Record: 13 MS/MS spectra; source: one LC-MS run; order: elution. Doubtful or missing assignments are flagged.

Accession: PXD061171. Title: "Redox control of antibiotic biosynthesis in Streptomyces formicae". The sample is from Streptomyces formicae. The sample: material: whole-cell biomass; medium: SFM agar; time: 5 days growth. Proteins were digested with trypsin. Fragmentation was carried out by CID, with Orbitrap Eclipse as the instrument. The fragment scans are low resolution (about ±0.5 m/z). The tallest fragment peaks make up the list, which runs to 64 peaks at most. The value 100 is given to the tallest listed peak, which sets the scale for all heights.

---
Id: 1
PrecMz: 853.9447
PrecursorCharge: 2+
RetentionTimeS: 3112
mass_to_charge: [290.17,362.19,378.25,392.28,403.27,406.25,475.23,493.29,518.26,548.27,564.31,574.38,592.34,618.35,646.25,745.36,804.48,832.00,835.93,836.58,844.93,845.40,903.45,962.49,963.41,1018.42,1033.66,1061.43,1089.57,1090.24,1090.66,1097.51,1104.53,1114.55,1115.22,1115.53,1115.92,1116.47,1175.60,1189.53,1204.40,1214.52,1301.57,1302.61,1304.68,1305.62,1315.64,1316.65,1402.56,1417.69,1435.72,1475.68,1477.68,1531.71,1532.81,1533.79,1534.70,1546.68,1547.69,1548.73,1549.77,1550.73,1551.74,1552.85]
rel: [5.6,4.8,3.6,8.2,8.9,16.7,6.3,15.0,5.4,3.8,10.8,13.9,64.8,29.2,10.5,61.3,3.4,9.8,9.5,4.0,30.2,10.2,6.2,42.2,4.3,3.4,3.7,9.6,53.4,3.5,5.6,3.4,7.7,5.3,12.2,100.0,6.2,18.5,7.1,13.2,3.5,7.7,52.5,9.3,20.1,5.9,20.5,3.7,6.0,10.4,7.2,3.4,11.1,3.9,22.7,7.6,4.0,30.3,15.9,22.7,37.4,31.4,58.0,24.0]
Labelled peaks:
- y2 +N[+0.9840]R, 290.17
- y3 +L, 403.27
- y7, 745.36
- y10 +SAD, 1018.42
- y11 +P, 1115.53
- y12 +V, 1214.52
- y13 +T, 1315.64
- b1 +[+304.2071]-S, 392.28
- b2 +T, 493.29
- b3 +V, 592.34
- b7, 962.49
- b8 +A, 1033.66
- b9 +A, 1104.53
- b10 +A, 1175.60
- b11 +E, 1304.68
- b12 +L, 1417.69
- b13 +N[+0.9840], 1532.81
- y11-18, 1097.51
- b2-18, 475.23
- b3-18, 574.38
- a3, 564.31
- precursor-18(2+), 844.93
- b7 isotope, 963.41
- b11 isotope, 1305.62
- y13 isotope, 1316.65
- b13 isotope, 1533.79
Rank 1: [+304.2071]-STVPSADAAAELN[+0.9840]R (99%)
Intensity explained: 47%; Bonds covered: 11 of 13; Order not shown by the fragments: S5-D7

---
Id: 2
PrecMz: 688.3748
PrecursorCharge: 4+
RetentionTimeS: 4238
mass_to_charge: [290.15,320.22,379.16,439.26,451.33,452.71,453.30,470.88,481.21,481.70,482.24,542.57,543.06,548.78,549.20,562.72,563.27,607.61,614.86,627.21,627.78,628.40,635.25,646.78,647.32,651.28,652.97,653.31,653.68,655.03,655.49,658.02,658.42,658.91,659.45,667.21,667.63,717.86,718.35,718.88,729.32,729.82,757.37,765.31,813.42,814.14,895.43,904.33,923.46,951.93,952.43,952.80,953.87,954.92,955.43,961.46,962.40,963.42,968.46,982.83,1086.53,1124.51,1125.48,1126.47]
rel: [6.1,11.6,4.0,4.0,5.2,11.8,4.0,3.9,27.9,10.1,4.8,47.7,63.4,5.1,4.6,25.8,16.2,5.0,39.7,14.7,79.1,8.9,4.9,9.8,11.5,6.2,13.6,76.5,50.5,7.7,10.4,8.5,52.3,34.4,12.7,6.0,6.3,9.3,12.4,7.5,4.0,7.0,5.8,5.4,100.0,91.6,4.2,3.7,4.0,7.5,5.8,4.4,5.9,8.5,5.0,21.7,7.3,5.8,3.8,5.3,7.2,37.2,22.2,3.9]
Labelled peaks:
- y1 +K[+304.2071], 451.33
- y3(2+) +GK[+304.2071], 470.88
- y10(2+), 813.42
- y10(3+), 543.06
- b4, 757.37
- b5 +F, 904.33
- b5(2+), 452.71
- b6 +G, 961.46
- b7 +Y, 1124.51
- b9(2+) +PA, 646.78
- b11(2+) +AA, 718.35
- a3 or y6(2+), 658.42
- b6 isotope, 962.40
- b7 isotope, 1125.48
Rank 1: [+304.2071]-AM[+15.9949]YAFGYPAAAPYDGK[+304.2071]K[+304.2071] picked at isotope +1 (99%)
Intensity explained: 32%; Bonds covered: 8 of 16; Order not shown by the fragments: A1-A4, P8-A9, P12-D14, G15-K16

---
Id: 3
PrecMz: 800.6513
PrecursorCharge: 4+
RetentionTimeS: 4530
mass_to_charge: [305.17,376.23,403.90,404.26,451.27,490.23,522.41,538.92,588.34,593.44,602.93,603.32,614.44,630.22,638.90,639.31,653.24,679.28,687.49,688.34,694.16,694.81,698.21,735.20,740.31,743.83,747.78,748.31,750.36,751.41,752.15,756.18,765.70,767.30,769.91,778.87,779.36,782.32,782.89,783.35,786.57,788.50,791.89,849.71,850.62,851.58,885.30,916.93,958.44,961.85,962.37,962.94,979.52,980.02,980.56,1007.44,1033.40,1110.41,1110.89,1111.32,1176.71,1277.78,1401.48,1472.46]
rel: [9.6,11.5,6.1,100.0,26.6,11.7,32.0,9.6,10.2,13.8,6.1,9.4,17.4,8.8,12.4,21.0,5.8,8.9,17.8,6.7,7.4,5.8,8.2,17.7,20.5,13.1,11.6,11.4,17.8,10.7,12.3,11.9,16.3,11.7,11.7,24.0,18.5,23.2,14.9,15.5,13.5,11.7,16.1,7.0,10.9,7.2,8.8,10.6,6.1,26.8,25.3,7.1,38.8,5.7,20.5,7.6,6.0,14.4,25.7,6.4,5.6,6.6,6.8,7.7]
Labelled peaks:
- y1 +K[+304.2071], 451.27
- y2 +A, 522.41
- y3 +A, 593.44
- y16(2+), 961.85
- y19(2+) +PVT, 1110.89
- b1 +[+304.2071]-A, 376.23
- b3 +VL, 588.34
- b4 +V, 687.49
- b5 +Y, 850.62
- b6 +E, 979.52
- b4 isotope, 688.34
Rank 1: [+304.2071]-AVLVYEPVTPEDGADADADDEEAAK[+304.2071] picked at isotope +1 (90%)
Intensity explained: 24%; Bonds covered: 9 of 24; Order not shown by the fragments: V2-L3, P7-T9, P10-E22

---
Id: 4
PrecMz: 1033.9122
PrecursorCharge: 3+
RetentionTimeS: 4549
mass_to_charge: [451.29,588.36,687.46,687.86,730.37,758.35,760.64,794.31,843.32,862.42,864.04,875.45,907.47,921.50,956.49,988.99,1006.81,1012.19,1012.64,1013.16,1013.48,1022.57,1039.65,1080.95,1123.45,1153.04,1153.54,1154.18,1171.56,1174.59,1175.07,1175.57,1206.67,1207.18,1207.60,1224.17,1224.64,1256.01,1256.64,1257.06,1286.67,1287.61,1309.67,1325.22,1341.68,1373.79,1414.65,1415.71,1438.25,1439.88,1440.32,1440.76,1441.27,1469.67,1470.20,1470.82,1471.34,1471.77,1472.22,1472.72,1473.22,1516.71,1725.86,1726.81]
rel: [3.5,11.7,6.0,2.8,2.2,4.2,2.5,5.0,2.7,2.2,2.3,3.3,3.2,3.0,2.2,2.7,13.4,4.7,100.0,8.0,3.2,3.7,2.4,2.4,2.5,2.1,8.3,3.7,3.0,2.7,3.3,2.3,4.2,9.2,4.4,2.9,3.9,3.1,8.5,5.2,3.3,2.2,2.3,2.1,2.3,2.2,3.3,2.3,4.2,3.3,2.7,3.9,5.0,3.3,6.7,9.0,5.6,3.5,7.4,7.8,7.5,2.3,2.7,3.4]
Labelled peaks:
- y1 +K[+304.2071], 451.29
- y2 +H, 588.36
- y3 +V, 687.46
- y5 +YA, 921.50
- y6 +T, 1022.57
- y8 +YT, 1286.67
- y10 +GA, 1414.65
- y13 +PLT, 1725.86
- y15(2+) +K[+304.2071]F, 1153.54
- b4, 794.31
- b6 +K[+304.2071]F, 1373.79
- b7 +P, 1470.82
- b16(2+), 1206.67
- b17(2+) +V, 1256.64
- y8 isotope, 1287.61
- y10 isotope, 1415.71
- y13 isotope, 1726.81
Rank 1: [+304.2071]-LNM[+15.9949]DK[+304.2071]FPLTGAYTTYAVHK[+304.2071] picked at isotope +1 (65%); [+304.2071]-LN[+0.9840]M[+15.9949]DK[+304.2071]FPLTGAYTTYAVHK[+304.2071] (35%)

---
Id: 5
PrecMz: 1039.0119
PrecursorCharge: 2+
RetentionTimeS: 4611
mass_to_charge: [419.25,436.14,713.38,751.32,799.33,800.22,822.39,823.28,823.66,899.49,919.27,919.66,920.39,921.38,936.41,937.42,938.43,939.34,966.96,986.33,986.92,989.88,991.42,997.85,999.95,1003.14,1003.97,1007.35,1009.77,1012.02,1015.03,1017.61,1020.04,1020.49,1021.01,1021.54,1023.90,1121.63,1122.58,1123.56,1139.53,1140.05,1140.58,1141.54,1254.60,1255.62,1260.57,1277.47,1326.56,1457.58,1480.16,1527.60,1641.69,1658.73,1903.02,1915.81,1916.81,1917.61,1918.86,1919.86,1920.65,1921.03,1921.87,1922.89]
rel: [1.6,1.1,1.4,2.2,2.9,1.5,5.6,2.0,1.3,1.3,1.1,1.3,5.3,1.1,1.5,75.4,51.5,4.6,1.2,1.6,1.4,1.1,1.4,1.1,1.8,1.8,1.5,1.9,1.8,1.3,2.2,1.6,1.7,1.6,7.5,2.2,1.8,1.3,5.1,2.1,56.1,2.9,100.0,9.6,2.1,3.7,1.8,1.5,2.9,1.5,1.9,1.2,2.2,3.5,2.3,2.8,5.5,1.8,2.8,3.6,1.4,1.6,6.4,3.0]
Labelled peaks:
- y5, 713.38
- y7 +VS, 899.49
- y10 +PGS, 1140.58
- y11 +D, 1255.62
- y12 +A, 1326.56
- y16, 1658.73
- b5, 751.32
- b6 +A, 822.39
- b7 +D, 937.42
- b16, 1903.02
- y10-18, 1122.58
- y16-17, 1641.69
- b7-17, 920.39
- b6 isotope, 823.28
- b7-17 isotope, 921.38
- b7 isotope, 938.43
- y10 isotope, 1141.54
Rank 1: [+304.2071]-NGGSMADPGSVSYLFN[+0.9840]R (90%)
Intensity explained: 64%; Bonds covered: 7 of 16; Order not shown by the fragments: G2-M5, P8-S10, V11-S12, Y13-N16

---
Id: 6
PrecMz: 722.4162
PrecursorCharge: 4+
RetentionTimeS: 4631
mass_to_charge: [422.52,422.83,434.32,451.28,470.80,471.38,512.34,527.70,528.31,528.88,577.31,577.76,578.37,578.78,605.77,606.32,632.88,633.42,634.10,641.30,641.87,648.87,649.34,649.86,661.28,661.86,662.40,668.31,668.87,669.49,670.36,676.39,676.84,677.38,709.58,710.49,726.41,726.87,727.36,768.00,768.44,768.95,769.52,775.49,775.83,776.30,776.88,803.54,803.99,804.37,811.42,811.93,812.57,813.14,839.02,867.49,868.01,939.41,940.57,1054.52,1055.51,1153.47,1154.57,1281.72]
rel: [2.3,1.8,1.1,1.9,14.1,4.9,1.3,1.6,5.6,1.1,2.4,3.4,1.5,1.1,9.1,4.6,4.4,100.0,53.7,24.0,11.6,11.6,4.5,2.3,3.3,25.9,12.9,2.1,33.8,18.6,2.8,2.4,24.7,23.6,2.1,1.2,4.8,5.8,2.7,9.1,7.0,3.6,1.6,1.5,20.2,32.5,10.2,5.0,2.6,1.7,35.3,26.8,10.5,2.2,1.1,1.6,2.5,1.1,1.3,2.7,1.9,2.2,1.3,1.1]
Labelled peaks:
- y6(2+), 633.42
- y7(2+) +A, 668.87
- y9(2+) +VV, 768.00
- y10(2+) +A, 803.54
- b3 +[+304.2071]-EDI, 662.40
- b6 +NYD, 1054.52
- b7 +V, 1153.47
- b8(2+) +G, 605.77
- b9(2+) +A, 641.30
- b10(2+) +A, 676.84
- b11(2+) +V, 726.41
- b12(2+) +V, 775.83
- b13(2+) +A, 811.42
- b6 isotope, 1055.51
- b7 isotope, 1154.57
Rank 1: [+304.2071]-EDINYDVGAAVVAPLN[+0.9840]GK[+304.2071]K[+304.2071] (98%)
Intensity explained: 46%; Bonds covered: 9 of 18; Order not shown by the fragments: E1-I3, N4-D6, P14-K19

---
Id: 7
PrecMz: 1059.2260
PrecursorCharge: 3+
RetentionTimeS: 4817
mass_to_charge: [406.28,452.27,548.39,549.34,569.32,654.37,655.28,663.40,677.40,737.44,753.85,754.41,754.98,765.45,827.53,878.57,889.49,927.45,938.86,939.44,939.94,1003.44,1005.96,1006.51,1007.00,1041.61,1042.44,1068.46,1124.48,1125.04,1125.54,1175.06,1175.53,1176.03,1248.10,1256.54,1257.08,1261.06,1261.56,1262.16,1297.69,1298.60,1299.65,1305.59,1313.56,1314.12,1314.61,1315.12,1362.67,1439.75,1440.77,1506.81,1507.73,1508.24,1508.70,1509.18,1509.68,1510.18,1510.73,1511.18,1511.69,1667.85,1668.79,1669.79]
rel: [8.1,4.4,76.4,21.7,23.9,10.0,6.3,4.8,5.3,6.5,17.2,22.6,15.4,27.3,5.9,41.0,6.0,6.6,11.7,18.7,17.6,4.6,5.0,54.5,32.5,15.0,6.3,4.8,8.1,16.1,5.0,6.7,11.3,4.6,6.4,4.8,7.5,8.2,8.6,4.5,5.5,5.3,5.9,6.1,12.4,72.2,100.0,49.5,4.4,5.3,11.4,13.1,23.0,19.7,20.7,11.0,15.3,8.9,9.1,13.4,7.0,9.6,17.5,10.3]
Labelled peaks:
- y2 +PK[+304.2071], 548.39
- y3 +D, 663.40
- y5 +TY, 927.45
- y12, 1668.79
- y16(2+), 1261.56
- b1 +[+304.2071]-F, 452.27
- b3 +SD, 654.37
- b7, 1506.81
- b7(2+), 754.41
- b11(2+), 939.44
- b12(2+) +Q[+0.9840], 1003.44
- b14(2+) +EL, 1125.04
- b15(2+) +T, 1175.53
- b16(2+) +Y, 1256.54
- b17(2+) +D, 1314.61
- y2 isotope, 549.34
- y12 isotope, 1669.79
Rank 1: [+304.2071]-FSDYAWK[+304.2071]PSADQ[+0.9840]ELTYDPK[+304.2071] picked at isotope +1 (70%); [+304.2071]-FSDYAWK[+304.2071]PSADQELTYDPK[+304.2071] picked at isotope +2 (20%)

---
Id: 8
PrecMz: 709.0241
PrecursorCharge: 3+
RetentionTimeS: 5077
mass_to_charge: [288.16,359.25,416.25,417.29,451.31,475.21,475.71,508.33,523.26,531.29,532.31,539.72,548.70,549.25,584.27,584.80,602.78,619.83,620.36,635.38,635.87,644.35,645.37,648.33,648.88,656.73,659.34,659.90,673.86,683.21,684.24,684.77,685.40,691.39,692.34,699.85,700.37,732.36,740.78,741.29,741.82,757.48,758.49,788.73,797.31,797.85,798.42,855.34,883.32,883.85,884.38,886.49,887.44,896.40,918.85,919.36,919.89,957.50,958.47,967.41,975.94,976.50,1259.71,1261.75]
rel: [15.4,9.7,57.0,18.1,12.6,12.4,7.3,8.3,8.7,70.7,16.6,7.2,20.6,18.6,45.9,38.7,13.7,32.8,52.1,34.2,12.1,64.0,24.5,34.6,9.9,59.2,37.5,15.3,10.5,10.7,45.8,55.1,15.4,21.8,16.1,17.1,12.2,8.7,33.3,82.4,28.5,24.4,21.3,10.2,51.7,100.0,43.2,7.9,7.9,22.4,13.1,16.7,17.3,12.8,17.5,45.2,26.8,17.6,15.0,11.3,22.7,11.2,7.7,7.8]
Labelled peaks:
- y2 +LR, 288.16
- y3 +A, 359.25
- y4 +G, 416.25
- y5 +D, 531.29
- y6 +I, 644.35
- y7 +L, 757.48
- y8 +E, 886.49
- y9 +A, 957.50
- b6, 896.40
- b7 +A, 967.41
- b9(2+) +EA, 584.27
- b10(2+) +A, 619.83
- b11(2+) +E, 684.77
- b12(2+) +L, 741.29
- b13(2+) +I, 797.85
- b14(2+) +D, 855.34
- b15(2+) +G, 883.85
- b16(2+) +A, 919.36
- b17(2+) +L, 975.94
- y4 isotope, 417.29
- y5 isotope, 532.31
- y6 isotope, 645.37
Rank 1: [+304.2071]-SDC[+57.0215]AGTAEAAELIDGALR picked at isotope +1 (99%)
Intensity explained: 47%; Bonds covered: 11 of 17; Order not shown by the fragments: S1-T6, E8-A9

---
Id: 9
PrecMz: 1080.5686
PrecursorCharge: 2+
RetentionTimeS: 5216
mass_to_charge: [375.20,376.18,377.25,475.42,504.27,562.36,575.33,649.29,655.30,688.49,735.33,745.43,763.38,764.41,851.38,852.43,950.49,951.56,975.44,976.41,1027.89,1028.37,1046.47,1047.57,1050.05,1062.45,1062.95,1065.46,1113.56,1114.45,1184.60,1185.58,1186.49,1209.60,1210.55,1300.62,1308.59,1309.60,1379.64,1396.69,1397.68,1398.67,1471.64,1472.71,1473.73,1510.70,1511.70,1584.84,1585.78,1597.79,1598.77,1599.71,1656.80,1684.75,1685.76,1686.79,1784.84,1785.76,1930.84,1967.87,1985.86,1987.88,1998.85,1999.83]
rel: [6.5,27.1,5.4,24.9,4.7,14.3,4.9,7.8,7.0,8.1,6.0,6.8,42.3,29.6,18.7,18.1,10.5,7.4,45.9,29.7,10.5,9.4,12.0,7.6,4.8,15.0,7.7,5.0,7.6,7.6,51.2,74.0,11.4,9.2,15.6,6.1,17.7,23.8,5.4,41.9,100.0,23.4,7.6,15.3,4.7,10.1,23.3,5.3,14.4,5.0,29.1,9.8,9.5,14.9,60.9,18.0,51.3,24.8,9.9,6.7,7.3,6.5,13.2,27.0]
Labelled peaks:
- y3 +SIR, 375.20
- y4 +E, 504.27
- y5 +A, 575.33
- y6 +L, 688.49
- y7 +Y, 851.38
- y8 +V, 950.49
- y9 +Y, 1113.56
- y10 +A, 1184.60
- y12 +PD, 1396.69
- y13 +N, 1510.70
- y14 +S, 1597.79
- y15 +S, 1684.75
- b1 +[+304.2071]-A, 376.18
- b3 +VS, 562.36
- b4 +S, 649.29
- b5 +N, 763.38
- b7 +PD, 975.44
- b8 +A, 1046.47
- b9 +Y, 1209.60
- b10 +V, 1308.59
- b11 +Y, 1471.64
- b12 +L, 1584.84
- b14 +AE, 1784.84
- y12-17, 1379.64
- b5-18, 745.43
- b16-17, 1967.87
- a5, 735.33
- b2 or y8(2+), 475.42
- b1 isotope, 377.25
- y8 isotope, 951.56
- b7 isotope, 976.41
- b8 isotope, 1047.57
- b14 isotope, 1785.76
Rank 1: [+304.2071]-AVSSNPDAYVYLAESIR picked at isotope +1 (60%); [+304.2071]-AVSSN[+0.9840]PDAYVYLAESIR (40%)

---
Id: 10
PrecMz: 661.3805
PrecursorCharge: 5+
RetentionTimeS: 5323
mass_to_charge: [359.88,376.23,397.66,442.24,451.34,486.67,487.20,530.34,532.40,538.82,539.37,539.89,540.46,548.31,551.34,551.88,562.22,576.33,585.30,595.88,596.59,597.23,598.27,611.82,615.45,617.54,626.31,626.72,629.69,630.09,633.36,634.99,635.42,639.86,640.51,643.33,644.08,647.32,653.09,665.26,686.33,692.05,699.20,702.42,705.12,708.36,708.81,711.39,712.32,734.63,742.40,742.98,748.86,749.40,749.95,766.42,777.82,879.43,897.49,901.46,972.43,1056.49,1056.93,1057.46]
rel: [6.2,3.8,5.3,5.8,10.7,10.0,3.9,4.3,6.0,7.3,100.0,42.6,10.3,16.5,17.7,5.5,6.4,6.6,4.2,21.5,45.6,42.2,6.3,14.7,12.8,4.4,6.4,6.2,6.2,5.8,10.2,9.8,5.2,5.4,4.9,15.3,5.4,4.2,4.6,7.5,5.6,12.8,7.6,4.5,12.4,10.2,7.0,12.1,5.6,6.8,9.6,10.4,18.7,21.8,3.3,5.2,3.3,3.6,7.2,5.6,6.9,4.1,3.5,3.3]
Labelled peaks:
- y1 +K[+304.2071], 451.34
- y2 +P, 548.31
- y4(2+) +PK[+304.2071], 539.37
- y5(2+) +L, 595.88
- y13(3+), 692.05
- b5, 901.46
- b6 +A, 972.43
- b7(2+) +E, 551.34
- b8(2+) +Q, 615.45
- b10(2+) +VS, 708.36
- b11-18(2+), 748.86
Rank 1: [+304.2071]-YQGTFAEQVSVPTWNVLPK[+304.2071]PK[+304.2071] picked at isotope +1 (98%)
Intensity explained: 33%; Bonds covered: 9 of 20; Order not shown by the fragments: Y1-F5, V9-S10, V11-V16, P18-K19

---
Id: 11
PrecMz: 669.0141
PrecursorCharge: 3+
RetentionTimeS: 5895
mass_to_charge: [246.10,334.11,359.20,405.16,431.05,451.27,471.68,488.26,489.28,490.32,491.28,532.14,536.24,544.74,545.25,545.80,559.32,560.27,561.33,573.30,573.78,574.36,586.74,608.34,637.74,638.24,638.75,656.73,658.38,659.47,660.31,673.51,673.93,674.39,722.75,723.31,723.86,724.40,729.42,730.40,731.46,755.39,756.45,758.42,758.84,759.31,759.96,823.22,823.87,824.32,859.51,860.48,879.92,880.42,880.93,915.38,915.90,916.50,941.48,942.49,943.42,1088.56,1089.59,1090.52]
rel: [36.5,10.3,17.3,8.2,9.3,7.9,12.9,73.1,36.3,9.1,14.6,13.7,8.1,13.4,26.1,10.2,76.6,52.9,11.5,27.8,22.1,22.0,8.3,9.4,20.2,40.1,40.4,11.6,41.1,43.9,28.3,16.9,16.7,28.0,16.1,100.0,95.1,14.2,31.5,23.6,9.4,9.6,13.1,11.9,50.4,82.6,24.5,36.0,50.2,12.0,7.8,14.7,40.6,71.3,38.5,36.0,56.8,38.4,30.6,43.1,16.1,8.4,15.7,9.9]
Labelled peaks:
- y2 +AR, 246.10
- y3 +L, 359.20
- y4 +E, 488.26
- y5 +A, 559.32
- y6 +V, 658.38
- y7 +A, 729.42
- b1 +[+304.2071]-W, 491.28
- b3 +TY, 755.39
- b5 +GE, 941.48
- b6 +F, 1088.56
- b7(2+) +G, 573.30
- b8(2+) +E, 638.24
- b9(2+) +A, 673.51
- b10(2+) +V, 723.31
- b11(2+) +A, 758.84
- b12(2+) +E, 823.22
- b13(2+) +L, 879.92
- y9 or b14(2+), 915.38
Rank 1: [+304.2071]-WTYGEFGEAVAELAR picked at isotope +2 (99%)
Intensity explained: 37%; Bonds covered: 11 of 14; Order not shown by the fragments: T2-Y3, G4-E5, A14-R15

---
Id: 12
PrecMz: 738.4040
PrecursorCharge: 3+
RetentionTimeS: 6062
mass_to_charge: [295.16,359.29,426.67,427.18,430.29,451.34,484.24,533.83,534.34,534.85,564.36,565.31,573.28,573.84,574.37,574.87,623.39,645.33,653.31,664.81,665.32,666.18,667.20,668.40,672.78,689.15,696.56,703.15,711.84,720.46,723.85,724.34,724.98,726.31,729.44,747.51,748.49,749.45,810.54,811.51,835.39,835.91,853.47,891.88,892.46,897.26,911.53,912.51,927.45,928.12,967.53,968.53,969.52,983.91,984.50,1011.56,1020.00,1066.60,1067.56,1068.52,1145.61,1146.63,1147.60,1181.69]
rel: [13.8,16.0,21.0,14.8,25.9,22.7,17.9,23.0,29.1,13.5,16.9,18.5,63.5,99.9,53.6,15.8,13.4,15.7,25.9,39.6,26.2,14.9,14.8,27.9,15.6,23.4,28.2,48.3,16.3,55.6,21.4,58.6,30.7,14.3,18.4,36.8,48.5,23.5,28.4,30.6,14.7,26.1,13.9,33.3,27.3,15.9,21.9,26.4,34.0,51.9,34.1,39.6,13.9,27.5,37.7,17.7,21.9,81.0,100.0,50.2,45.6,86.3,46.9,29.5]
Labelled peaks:
- y3 +LAR, 359.29
- y4 +A, 430.29
- y7 +GFL, 747.51
- y11, 1145.61
- y11(2+), 573.28
- b3 +[+304.2071]-TFD, 668.40
- b6 +AID, 967.53
- b7 +V, 1066.60
- b14(2+), 891.88
- b15(2+) +A, 927.45
- b16(2+) +L, 983.91
- y7-18, 729.44
- b11-18(2+), 723.85
Rank 1: [+304.2071]-TFDAIDVPETAGFLALAR picked at isotope +2 (80%)

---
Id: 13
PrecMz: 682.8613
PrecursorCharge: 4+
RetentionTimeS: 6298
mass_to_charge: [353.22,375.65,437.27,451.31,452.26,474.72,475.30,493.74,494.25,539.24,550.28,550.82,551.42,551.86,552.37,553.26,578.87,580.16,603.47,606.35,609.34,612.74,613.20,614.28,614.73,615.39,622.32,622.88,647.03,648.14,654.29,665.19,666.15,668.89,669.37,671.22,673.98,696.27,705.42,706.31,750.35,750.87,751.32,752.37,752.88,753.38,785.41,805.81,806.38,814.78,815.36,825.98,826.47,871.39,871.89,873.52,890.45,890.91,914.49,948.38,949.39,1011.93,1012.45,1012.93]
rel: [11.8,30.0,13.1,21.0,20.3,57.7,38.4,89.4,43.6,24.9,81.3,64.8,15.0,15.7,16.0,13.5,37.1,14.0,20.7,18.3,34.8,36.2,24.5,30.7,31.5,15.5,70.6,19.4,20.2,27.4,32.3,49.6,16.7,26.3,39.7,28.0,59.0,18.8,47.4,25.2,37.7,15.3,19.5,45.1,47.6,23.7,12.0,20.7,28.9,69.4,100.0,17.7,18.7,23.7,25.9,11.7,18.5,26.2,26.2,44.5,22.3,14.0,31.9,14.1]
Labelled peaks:
- y6, 750.35
- y8 +PT, 948.38
- y11(2+) +LFE, 669.37
- y12(2+) +Y, 750.87
- y14(2+) +GA, 815.36
- y15(2+) +L, 871.89
- y18(2+) +PAI, 1012.45
- b3 +[+304.2071]-ATE, 606.35
- b4 +V, 705.42
- b6 +PA, 873.52
- b11(2+), 696.27
- b12(2+) +L, 752.88
- b13(2+) +F, 825.98
- b14(2+) +E, 890.45
- b4 isotope, 706.31
- y8 isotope, 949.39
Rank 1: [+304.2071]-ATEVPAILGAYLFEPTPYADER picked at isotope +1 (99%)
Intensity explained: 26%; Bonds covered: 11 of 21; Order not shown by the fragments: A1-E3, P5-A6, G9-A10, P15-T16, P17-R22